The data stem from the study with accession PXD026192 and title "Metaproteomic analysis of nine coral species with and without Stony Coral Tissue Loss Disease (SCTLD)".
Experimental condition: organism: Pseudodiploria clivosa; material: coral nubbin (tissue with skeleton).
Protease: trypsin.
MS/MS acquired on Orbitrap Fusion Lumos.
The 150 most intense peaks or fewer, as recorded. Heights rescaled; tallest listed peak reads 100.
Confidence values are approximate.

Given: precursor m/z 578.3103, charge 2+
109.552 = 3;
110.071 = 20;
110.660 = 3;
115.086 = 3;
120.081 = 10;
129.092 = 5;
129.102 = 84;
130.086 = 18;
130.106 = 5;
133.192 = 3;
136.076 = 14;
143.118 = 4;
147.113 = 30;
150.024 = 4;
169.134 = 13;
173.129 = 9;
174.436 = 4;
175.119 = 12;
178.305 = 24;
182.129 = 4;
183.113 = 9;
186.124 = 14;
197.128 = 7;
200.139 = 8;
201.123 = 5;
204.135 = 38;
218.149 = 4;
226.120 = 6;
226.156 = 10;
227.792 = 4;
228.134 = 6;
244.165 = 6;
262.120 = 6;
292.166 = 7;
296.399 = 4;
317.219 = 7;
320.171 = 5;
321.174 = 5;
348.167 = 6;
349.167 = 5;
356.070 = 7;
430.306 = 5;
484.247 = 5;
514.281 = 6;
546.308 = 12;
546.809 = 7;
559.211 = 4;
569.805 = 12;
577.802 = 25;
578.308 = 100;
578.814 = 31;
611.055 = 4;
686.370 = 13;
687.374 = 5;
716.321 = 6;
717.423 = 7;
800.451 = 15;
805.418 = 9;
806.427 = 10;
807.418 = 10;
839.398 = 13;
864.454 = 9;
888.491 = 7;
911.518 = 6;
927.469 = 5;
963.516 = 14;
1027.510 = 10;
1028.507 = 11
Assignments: 147.113 y1 +K, 204.135 y2 +G, 317.219 y3 +L, 430.306 y4 +L, 717.423 y7 +GSE[Methyl], 864.454 y8 +M[Oxidation], 1027.510 y9 +Y, 292.166 b2 +KY, 839.398 b7, 129.102 y1-H2O, 130.086 y1-NH3, 186.124 y2-H2O, 800.451 y8-CH4SO, 963.516 y9-CH4SO, 546.308 prec-CH4SO++, 578.308 prec++, 136.076 imm(Y), 130.106 y1-H2O isotope, 546.809 prec-CH4SO++ isotope, 578.814 prec++ isotope, 1028.507 y9 isotope
Call: KYM[Oxidation]GSE[Methyl]LLGK
Posterior probability: 0.85
Molecular formula: C51H86N12O16S
Calculated monoisotopic mass: 1154.6005 Da
Bond coverage: 7 of 9